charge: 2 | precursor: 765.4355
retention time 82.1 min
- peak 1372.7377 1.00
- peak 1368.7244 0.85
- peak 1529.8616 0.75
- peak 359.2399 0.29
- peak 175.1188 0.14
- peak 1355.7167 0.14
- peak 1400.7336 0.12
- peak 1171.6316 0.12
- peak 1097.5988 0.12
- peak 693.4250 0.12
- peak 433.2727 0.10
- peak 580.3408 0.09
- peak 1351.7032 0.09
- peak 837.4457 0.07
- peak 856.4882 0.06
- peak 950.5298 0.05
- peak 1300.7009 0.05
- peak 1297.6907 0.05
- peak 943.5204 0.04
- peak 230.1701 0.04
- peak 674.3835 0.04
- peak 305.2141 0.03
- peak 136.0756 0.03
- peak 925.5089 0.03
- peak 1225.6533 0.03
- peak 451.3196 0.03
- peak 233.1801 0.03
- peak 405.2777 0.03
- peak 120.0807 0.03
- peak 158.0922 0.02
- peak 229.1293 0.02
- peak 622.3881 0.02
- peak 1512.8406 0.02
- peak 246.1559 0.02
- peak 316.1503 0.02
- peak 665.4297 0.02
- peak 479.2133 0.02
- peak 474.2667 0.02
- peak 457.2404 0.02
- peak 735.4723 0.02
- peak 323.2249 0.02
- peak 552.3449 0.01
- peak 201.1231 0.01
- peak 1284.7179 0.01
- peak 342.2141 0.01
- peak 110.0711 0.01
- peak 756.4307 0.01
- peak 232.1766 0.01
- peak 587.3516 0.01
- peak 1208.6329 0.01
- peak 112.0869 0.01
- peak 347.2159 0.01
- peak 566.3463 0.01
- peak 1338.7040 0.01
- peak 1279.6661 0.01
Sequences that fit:
- [TMTpro]-QFIYSLDLAR, confident, 99%
PTMs: a TMTpro tag on the N-terminus
Monoisotopic mass: 1528.8574 Da
Precursor error: -0.6 ppm
Explained intensity: 48%
Cleavages seen: 9 of 9
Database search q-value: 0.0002
Source protein: GDP-L-fucose synthase (Gfus, G3V762)
Residues: 246-255
Species: Rattus norvegicus
Measured neutral mass: 1528.856 Da
Residues whose order the peaks leave open: none
Labelled peaks: 175.12 (y1) | 246.16 (y2) | 359.24 (y3) | 474.27 (y4) | 587.35 (y5) | 674.38 (y6) | 837.45 (y7) | 950.53 (y8) | 1097.60 (y9) | 433.27 (b1) | 580.34 (b2) | 693.43 (b3) | 856.49 (b4) | 943.52 (b5) | 1171.63 (b7) | 1284.72 (b8) | 158.09 (y1-17) | 229.13 (y2-17) | 342.21 (y3-17) | 457.24 (y4-17) | 925.51 (b5-18) | 405.28 (a1) | 552.34 (a2) | 665.43 (a3) | 756.43 (precursor-18^2) | 1529.86 (precursor) | 316.15 (int. SLD) | 479.21 (int. YSLD) | 112.09 (imm. R-17) | 120.08 (imm. F) | 136.08 (imm. Y) | 305.21 (whole tag)

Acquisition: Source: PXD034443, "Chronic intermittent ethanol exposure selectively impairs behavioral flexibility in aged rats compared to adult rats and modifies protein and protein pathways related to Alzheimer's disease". Species of origin: Rattus norvegicus. The sample: material: hippocampus; time: aged (70 weeks old at start); tmt mix: ethanol gavage and water gavage rats; fraction: 12. The protease here was trypsin. The instrument in this experiment was Q Exactive HF.